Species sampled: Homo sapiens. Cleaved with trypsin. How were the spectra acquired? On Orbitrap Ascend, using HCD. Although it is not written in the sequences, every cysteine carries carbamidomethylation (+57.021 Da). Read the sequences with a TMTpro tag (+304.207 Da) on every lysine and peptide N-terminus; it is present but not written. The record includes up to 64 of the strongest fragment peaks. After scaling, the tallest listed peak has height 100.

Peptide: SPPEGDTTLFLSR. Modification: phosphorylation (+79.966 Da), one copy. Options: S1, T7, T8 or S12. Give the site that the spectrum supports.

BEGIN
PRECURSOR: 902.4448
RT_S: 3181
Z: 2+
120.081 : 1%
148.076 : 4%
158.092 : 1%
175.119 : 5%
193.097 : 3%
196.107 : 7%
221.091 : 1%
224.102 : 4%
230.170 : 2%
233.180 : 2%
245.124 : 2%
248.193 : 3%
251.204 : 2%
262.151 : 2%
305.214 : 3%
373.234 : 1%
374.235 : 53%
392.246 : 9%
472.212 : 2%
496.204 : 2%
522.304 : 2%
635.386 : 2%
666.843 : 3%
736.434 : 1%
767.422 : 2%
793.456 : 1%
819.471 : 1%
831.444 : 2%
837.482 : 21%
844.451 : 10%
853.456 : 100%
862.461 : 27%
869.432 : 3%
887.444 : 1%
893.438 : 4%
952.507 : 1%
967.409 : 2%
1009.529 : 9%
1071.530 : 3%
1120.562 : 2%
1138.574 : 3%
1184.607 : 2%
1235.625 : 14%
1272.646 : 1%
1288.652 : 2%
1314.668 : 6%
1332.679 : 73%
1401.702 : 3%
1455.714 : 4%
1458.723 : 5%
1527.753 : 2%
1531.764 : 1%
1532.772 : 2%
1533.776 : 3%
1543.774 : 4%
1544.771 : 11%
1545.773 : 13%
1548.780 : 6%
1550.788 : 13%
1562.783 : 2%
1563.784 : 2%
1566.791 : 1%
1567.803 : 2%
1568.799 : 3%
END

The site of modification is S1; the peptide is S[+79.9663]PPEGDTTLFLSR. Evidence: y7 at 837.482, y11 at 1235.625 and y12 at 1332.679. Fits S1. Does not fit T7. What is seen for y7 at 837.482, y11 at 1235.625 and y12 at 1332.679 fits S1 and does not fit T8. Supporting ion data: y7 at 837.482, y11 at 1235.625 and y12 at 1332.679. Fit: S1, not S12.

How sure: 0.99
Peak identities:
imm(F)	120.081
y1-NH3	158.092
y1	175.119
y2-NH3	245.124
y2	262.151
cleaved tag	305.214
b1	472.212
int PPEGD	496.204
y4	522.304
y5	635.386
y12^2	666.843
y6	736.434
y7-H2O	819.471
y7	837.482
prec-H3PO4^2	853.456
b6-H3PO4	869.432
prec-H2O^2	893.438
y8	952.507
b6	967.409
y9	1009.529
b8-H3PO4	1071.530
y10-H2O	1120.562
y10	1138.574
b9-H3PO4	1184.607
y11	1235.625
y12-H2O	1314.668
y12	1332.679